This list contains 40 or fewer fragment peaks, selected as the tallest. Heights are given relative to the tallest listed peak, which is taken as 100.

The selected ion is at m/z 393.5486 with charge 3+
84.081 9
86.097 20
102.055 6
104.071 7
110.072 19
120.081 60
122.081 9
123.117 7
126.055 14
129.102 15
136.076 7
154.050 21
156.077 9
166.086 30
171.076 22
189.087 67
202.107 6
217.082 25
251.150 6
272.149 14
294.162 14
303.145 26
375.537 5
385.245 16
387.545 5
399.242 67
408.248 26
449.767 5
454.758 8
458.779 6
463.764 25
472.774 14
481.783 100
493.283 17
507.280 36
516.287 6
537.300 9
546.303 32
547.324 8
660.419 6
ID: SEYRVKIHF
Assignment confidence: 0.99
Next best: none
PTMs: none; Precursor error: -0.4 ppm; Explained intensity: 57%; Bond coverage: 4 of 8; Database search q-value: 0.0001; Protein: Rho GDP-dissociation inhibitor 2 (ARHGDIB, P52566); Location: 105-113; Residues the ladder does not order: Y3-I7
Matched peaks: 84.08 Imm-K-NH3, 86.10 Imm-L/I, 102.06 Imm-E, 110.07 Imm-H, 120.08 Imm-F, 136.08 Imm-Y, 166.09 y1+, 189.09 a2+, 217.08 b2+, 251.15 int IH, 303.15 y2+, 387.55 precursor-H2O+++, 481.78 y7++, 507.28 b8++, 537.30 y8-H2O++, 546.30 y8++

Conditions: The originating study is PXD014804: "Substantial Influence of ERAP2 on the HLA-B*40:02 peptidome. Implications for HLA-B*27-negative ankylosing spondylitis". Sample species: Homo sapiens. Recorded for this sample: strain: HMy2.C1R transfected with HLA-B*40:02; material: B lymphoblastoid cells; extract: HLA class I-bound peptides (W6/32 immunoaffinity, acid elution). Which protease was used? None; the peptides were measured undigested. MS2 spectra: HCD, acquired on Q Exactive.